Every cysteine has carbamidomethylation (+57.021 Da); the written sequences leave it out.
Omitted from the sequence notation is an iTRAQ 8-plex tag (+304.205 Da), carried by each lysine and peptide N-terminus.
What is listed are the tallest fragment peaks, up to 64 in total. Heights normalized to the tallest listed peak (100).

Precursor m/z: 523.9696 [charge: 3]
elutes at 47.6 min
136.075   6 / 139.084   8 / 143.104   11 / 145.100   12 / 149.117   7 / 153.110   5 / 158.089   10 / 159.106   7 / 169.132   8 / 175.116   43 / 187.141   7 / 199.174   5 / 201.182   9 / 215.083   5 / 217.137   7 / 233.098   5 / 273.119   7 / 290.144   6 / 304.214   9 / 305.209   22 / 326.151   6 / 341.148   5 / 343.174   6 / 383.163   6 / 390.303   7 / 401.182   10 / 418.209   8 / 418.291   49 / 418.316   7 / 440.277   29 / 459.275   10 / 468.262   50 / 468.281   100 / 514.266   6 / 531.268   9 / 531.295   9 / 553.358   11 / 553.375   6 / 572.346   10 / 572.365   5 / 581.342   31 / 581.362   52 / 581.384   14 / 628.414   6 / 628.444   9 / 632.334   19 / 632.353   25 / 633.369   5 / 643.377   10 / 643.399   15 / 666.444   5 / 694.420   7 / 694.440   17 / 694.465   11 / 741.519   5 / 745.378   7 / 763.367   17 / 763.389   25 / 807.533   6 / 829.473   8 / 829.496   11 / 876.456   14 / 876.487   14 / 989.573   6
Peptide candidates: {"YIILMTLQDR": "confident"}
Formula: C64[13C]7H120N17[15N]O19S | Calculated monoisotopic mass: 1568.8903 Da | Error: -2.1 ppm | Backbone bonds with an ion: 9 of 9 | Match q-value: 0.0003 | Taxon: Felis catus | Observed mass: 1568.887 Da
Peak identities: {"468.281": "b1", "581.362": "b2", "175.116": "y1", "440.277": "a1", "632.334": "y5", "763.367": "y6", "694.440": "b3", "876.456": "y7", "553.358": "a2", "401.182": "y3-NH3", "158.089": "y1-NH3", "531.295": "y4", "418.209": "y3", "745.378": "y6-H2O", "273.119": "y2-NH3", "136.075": "Y immonium", "290.144": "y2", "514.266": "y4-NH3", "807.533": "b4", "666.444": "a3"}

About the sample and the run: The biological material was derived from Felis catus. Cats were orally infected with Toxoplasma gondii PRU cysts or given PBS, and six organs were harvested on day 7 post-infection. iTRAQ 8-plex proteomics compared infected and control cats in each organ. Experimental condition: time: 7 days post-infection. Protein digestion was performed with trypsin. Recorded on TripleTOF 5600.